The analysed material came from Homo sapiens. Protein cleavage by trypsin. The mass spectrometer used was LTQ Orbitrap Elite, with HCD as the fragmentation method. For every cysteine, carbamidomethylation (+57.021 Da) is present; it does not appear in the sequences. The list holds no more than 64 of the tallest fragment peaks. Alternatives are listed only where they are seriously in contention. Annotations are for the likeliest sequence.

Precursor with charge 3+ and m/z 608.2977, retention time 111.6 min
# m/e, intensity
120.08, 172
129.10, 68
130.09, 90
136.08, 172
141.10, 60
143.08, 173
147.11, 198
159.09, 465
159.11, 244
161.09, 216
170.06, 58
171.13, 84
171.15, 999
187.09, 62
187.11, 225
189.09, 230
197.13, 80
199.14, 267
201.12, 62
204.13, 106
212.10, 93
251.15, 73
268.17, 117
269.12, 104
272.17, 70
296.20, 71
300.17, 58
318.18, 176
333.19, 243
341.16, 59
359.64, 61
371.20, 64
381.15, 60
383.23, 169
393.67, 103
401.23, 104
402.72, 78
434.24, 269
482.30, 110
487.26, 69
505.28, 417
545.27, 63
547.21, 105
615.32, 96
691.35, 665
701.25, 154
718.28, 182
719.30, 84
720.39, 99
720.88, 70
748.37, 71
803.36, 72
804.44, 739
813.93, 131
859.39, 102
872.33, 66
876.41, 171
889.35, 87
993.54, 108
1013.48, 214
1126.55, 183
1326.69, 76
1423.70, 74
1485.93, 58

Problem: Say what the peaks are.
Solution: 147.11 [y1]; 333.19 [y2]; 434.24 [y3]; 505.28 [y4]; 691.35 [y5]; 804.44 [y6]; 402.72 [y6++]; 1423.70 [y12]; 189.09 [b2]; 129.10 [y1-H2O]; 130.09 [y1-NH3]; 487.26 [y4-H2O]; 718.28 [b7-NH3]; 889.35 [b9-NH3]; 161.09 [a2]; 212.10 [int PN]; 269.12 [int PNG]; 272.17 [int IW-CO]; 300.17 [int IW]; 547.21 [int PNGYD]; 136.08 [imm Y]; 159.09 [imm W]

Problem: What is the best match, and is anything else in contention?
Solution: STPNGYDNGIIWATWK
Probability correct: 99%
Close rivals: n/a

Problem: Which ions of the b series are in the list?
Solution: b2.